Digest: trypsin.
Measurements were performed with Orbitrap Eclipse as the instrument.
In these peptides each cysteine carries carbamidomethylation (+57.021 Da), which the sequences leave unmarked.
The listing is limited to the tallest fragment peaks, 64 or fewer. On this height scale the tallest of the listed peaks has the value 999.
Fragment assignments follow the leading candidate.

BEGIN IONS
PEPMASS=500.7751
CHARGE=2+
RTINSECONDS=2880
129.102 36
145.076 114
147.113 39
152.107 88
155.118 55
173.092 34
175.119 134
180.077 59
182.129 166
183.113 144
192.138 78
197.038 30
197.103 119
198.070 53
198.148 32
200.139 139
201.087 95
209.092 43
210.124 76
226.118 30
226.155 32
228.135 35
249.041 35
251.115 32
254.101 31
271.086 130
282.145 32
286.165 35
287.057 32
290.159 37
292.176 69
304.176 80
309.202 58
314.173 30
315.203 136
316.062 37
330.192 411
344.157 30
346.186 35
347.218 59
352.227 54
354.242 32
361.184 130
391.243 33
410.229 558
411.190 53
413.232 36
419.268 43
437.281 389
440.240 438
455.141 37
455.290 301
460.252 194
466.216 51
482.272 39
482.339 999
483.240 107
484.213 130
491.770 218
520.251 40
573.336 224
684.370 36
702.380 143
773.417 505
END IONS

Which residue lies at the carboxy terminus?
That is arginine (R).

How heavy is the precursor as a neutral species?
By the relation M = (m/z − 1.00728) × 2, M is 999.536 Da.

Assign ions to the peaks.
175.12 [y1]; 361.18 [y3]; 460.25 [y4]; 573.34 [y5]; 702.38 [y6]; 773.42 [y7]; 228.14 [b2]; 344.16 [y3-NH3]; 684.37 [y6-H2O]; 210.12 [b2-H2O]; 282.15 [b3-NH3]; 411.19 [b4-NH3]; 200.14 [a2]; 491.77 [p-H2O(2+)]; 314.17 [internal AEL]

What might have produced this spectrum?
QVAELVADR - 0.99

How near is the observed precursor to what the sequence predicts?
The error is +0.7 ppm, given a calculated m/z of 500.7747.

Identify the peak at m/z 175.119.
The ion at m/z 175.119 is y1, corresponding to the last residue (R), charge 1+.

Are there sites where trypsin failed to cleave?
The peptide contains none.